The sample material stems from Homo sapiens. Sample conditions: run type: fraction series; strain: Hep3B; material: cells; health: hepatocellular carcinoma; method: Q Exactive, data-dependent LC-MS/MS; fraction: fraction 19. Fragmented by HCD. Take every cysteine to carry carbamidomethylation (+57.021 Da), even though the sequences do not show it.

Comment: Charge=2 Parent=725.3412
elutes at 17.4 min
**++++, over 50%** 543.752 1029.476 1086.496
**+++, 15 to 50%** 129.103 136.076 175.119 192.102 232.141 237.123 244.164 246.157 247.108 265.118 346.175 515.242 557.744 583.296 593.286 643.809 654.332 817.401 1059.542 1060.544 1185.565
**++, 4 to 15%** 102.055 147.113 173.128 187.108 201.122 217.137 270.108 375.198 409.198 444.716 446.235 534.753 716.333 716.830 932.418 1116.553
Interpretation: YTVGPDYAHAEAR (near certain)
Modifications: none; Molecular formula: C64H92N18O21; Theoretical neutral mass: 1448.6684 Da; Cleavages seen: 12 of 12; Measured neutral mass: 1448.668 Da
Annotation:
| m/z | ion |
|---|---|
| 102.055 | imm E |
| 136.076 | imm Y |
| 173.128 | int(TV-CO) |
| 175.119 | y1 |
| 201.122 | int(TV) |
| 237.123 | a2 |
| 246.157 | y2 |
| 247.108 | b2-H2O |
| 265.118 | b2 |
| 270.108 | int(GPD) |
| 346.175 | b3-H2O |
| 375.198 | y3 |
| 409.198 | y7 2+ |
| 446.235 | y4 |
| 515.242 | y9 2+ |
| 543.752 | y10 2+ |
| 583.296 | y5 |
| 593.286 | y11 2+ |
| 643.809 | y12 2+ |
| 654.332 | y6 |
| 716.333 | precursor-H2O 2+ |
| 716.830 | precursor-NH3 2+ |
| 817.401 | y7 |
| 932.418 | y8 |
| 1029.476 | y9 |
| 1086.496 | y10 |
| 1185.565 | y11 |